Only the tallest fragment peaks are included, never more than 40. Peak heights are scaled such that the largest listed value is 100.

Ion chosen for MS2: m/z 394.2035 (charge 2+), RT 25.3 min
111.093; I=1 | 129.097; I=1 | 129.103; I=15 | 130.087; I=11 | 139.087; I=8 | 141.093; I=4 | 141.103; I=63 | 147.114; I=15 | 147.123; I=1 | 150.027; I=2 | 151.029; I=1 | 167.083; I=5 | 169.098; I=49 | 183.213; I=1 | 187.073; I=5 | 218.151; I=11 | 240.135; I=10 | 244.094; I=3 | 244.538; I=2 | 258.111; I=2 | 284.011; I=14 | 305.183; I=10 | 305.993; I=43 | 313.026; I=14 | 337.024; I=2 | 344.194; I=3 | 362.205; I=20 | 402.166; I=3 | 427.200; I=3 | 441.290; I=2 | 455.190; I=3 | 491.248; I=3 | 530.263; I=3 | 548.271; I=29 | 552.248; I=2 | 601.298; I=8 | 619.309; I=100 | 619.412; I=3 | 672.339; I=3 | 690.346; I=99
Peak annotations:
147.114 → y1 +K
218.151 → y2 +A
305.183 → y3 +S
362.205 → y4 +G
491.248 → y5 +E
548.271 → y6 +G
619.309 → y7 +A
690.346 → y8 +A
169.098 → b2 +PA
240.135 → b3 +A
129.103 → y1-H2O
130.087 → y1-NH3
344.194 → y4-H2O
530.263 → y6-H2O
601.298 → y7-H2O
672.339 → y8-H2O
552.248 → b7-H2O
141.103 → a2
187.073 → internal GE
244.094 → internal GEG
258.111 → internal AGE
What it could be: {"PAAGEGSAK": "99%"}
PTMs: none; Theoretical neutral mass: 786.3872 Da; Matched intensity: 80%; Source protein: Ribonuclease P protein subunit p25 (RPP25, Q9BUL9); Organism: Homo sapiens; Observed mass: 786.392 Da

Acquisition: This one is from Homo sapiens. Ions fragmented via HCD.